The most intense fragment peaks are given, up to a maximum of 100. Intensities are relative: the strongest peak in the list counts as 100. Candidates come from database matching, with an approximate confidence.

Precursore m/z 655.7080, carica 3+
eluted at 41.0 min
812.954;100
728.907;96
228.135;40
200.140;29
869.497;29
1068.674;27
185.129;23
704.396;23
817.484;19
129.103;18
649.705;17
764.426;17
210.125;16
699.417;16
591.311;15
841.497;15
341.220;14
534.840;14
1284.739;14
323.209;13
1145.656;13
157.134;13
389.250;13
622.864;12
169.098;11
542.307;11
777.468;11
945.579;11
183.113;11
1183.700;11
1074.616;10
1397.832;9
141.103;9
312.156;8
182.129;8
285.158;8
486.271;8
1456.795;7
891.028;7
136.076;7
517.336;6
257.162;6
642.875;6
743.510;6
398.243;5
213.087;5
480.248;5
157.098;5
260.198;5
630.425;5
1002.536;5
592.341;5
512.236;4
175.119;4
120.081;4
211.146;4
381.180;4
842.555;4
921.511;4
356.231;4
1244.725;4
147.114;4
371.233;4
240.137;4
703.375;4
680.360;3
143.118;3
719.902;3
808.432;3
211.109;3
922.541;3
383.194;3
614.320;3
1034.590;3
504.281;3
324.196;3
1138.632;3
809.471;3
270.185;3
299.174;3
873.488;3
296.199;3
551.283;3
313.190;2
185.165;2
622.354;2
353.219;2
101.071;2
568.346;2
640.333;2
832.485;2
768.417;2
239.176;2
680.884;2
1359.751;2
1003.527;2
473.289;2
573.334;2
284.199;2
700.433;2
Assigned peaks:
175.119,y1 +R
389.250,y3 +TL
504.281,y4 +D
591.311,y5 +S
704.396,y6 +L
817.484,y7 +L
945.579,y8 +K
473.289,y8^2+
1074.616,y9 +E
1145.656,y10 +A
573.334,y10^2+
1244.725,y11 +V
622.864,y11^2+
1359.751,y12 +D
1456.795,y13 +P
728.907,y13^2+
764.426,y14^2+ +A
812.954,y15^2+ +P
542.307,y15^3+
869.497,y16^2+ +I
228.135,b2 +QV
341.220,b3 +I
486.271,y4-H2O
719.902,y13-H2O^2+
210.125,b2-H2O
211.109,b2-NH3
323.209,b3-H2O
324.196,b3-NH3
703.375,b7-H2O
873.488,b9-H2O
1002.536,b10-H2O
1003.527,b10-NH3
622.354,b12-H2O^2+
101.071,a1
200.140,a2
649.705,precursor-H2O^3+
141.103,int. PA-CO
169.098,int. PA
211.146,int. IP
213.087,int. PD
312.156,int. PDV
353.219,int. EKL-H2O
371.233,int. EKL
381.180,int. PAPD
383.194,int. APDV
480.248,int. PAPDV
512.236,int. PDVAE
551.283,int. PAPDVA
640.333,int. PDVAEK
Ranking:
1. QVIPAPDVAEKLLSDTLR - 0.99
Mods: none
Molecular formula: C87H149N23O28
Monoisotopic mass: 1964.0942 Da
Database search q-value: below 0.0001
Organism: Nitratidesulfovibrio vulgaris
Order taken from the database: Q1-V2, T16-L17
Looks chimeric with: LAVGAGVLTDPEVLIKEIK (3+, m/z 655.73): y1 147.114, b2 185.129, y2 260.198, b3 284.199, y4 517.336, b7 568.346, y5 630.425, y6 743.510, y9 1068.674, y10 1183.700, y11 1284.739, y12 1397.832

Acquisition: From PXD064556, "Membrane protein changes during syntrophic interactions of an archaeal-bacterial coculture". The study covers Nitratidesulfovibrio vulgaris str. Hildenborough and Methanococcus maripaludis S2. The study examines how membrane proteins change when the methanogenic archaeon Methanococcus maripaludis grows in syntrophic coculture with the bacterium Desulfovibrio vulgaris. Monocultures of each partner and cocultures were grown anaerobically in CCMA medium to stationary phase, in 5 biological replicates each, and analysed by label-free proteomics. Sample conditions: material: whole cells; medium: CCMA medium, anaerobic, 37 °C; time: stationary phase. Protease used: trypsin. The fragmentation method was HCD, and the measurements were made on Orbitrap Exploris 480.